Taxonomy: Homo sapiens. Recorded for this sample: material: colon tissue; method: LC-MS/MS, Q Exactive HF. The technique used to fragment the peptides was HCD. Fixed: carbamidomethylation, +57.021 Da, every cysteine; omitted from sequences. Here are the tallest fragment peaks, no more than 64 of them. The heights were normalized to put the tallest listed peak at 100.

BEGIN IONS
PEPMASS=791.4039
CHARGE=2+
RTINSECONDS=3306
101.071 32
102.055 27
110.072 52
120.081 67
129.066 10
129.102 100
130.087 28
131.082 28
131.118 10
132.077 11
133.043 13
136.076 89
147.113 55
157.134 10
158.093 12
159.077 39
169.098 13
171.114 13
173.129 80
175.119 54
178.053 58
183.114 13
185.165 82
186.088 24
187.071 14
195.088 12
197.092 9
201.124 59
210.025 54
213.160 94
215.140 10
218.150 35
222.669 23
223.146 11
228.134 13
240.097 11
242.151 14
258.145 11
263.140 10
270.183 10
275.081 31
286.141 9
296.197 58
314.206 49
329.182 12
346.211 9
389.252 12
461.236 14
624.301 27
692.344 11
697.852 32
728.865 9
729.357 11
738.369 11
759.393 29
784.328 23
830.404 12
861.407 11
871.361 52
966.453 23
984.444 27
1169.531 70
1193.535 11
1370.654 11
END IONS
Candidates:
* LVTVGQLSCYDQAK (confidence 0.99)
Modifications: only the fixed ones; Elemental formula: C68H112N18O23S; Calculated monoisotopic mass: 1580.7868 Da; Error: +4.0 ppm; Source protein: Mitochondrial dicarboxylate carrier (SLC25A10, Q9UBX3); Position in protein: 173-186; Taxon: Homo sapiens; Order not fixed by the main ion series: L1-V2, G5-Q6
Ion assignments: 129.102: y1-H2O | 213.160: b2 | 136.076: Y immonium | 185.165: a2 | 1169.531: y10 | 201.124: y2-NH3 | 296.197: b3-H2O | 147.113: y1 | 871.361: y7 | 314.206: b3 | 218.150: y2 | 101.071: Q immonium | 130.087: y1-NH3 | 984.444: y8 | 624.301: y5 | 186.088: GQ internal | 784.328: y6 | 242.151: QL internal | 461.236: y4 | 133.043: C(cam) immonium | 329.182: y3-NH3 | 158.093: GQ-CO internal | 258.145: TVG internal | 346.211: y3